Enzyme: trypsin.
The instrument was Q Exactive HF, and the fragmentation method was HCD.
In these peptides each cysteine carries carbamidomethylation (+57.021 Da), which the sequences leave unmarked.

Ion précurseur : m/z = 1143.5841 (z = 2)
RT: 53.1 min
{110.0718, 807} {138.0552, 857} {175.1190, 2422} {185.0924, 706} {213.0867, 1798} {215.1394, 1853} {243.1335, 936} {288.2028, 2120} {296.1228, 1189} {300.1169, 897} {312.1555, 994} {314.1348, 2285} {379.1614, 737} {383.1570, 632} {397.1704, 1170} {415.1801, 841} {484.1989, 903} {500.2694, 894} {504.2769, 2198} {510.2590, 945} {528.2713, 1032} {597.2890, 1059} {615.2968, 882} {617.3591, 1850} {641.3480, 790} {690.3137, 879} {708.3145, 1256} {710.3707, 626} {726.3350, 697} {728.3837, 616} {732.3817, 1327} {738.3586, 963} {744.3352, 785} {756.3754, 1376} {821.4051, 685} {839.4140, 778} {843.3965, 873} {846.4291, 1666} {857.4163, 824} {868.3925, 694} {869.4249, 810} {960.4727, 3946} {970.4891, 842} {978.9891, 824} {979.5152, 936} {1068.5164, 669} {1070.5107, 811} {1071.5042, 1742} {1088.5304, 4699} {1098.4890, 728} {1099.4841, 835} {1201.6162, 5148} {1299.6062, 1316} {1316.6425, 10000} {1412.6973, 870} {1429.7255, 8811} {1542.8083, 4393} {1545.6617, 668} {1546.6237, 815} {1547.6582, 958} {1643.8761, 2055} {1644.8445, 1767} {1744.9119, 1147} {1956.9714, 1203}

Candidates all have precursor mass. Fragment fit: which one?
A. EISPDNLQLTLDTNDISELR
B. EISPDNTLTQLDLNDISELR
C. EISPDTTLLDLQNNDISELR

Answer: C

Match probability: 99%
Identified fragments:
* 175.1190 = y(1)
* 288.2028 = y(2)
* 504.2769 = y(4)
* 617.3591 = y(5)
* 732.3817 = y(6)
* 846.4291 = y(7)
* 960.4727 = y(8)
* 1088.5304 = y(9)
* 1201.6162 = y(10)
* 1316.6425 = y(11)
* 1429.7255 = y(12)
* 1542.8083 = y(13)
* 1744.9119 = y(15)
* 1956.9714 = y(17)
* 978.9891 = y(17)²⁺
* 243.1335 = b(2)
* 744.3352 = b(7)
* 857.4163 = b(8)
* 1070.5107 = y(9)-H2O
* 1071.5042 = y(9)-NH3
* 1299.6062 = y(11)-NH3
* 1412.6973 = y(12)-NH3
* 970.4891 = y(17)-NH3²⁺
* 312.1555 = b(3)-H2O
* 726.3350 = b(7)-H2O
* 839.4140 = b(8)-H2O
* 215.1394 = a(2)
* 185.0924 = internal SP
* 213.0867 = internal PD
* 296.1228 = internal PDT-H2O
* 300.1169 = internal SPD
* 314.1348 = internal PDT
* 415.1801 = internal PDTT
* 641.3480 = internal PDTTLL